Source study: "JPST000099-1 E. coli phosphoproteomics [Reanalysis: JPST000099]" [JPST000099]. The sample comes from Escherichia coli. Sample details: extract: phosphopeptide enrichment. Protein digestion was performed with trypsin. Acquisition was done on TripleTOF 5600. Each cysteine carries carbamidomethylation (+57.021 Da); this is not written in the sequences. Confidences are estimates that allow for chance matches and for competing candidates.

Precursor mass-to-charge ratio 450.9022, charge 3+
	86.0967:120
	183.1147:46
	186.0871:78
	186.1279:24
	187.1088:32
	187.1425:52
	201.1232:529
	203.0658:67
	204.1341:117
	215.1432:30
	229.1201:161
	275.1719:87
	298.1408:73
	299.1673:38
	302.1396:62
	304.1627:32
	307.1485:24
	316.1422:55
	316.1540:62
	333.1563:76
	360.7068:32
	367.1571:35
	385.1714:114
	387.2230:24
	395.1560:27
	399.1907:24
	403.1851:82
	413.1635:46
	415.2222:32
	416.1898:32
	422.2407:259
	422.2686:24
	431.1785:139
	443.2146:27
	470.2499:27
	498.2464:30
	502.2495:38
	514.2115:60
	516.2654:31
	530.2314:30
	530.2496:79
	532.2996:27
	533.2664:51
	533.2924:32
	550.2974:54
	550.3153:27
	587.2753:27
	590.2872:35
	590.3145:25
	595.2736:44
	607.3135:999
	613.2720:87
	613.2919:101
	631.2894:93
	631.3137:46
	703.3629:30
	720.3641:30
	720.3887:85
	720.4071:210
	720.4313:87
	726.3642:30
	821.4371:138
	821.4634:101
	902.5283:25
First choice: DLSDVTLGQFAGK
ID confidence: 99%
Mods: none | Explained intensity: 71% | Protein: Thiol peroxidase (tpx, P0A864) | Location: 34-46 | Measured neutral mass: 1349.685 Da
Ion assignments: 607.31 y(6), 201.12 a(2), 422.24 y(4), 720.41 y(7), 229.12 b(2), 431.18 b(4), 86.10 immonium L/I, 204.13 y(2), 821.46 y(8), 613.29 b(6)-H2O, 631.29 b(6), 275.17 y(3), 403.19 a(4), 530.25 b(5), 186.09 int. GQ, 333.16 int. GQF, 298.14 b(3)-H2O, 203.07 int. SD, 316.15 b(3), 550.30 y(5), 533.27 y(5)-NH3, 413.16 b(4)-H2O, 502.25 a(5), 590.29 y(6)-NH3, 187.11 y(2)-NH3, 304.16 y(6) 2+, 360.71 y(7) 2+, 415.22 int. LSDV, 726.36 b(7)-H2O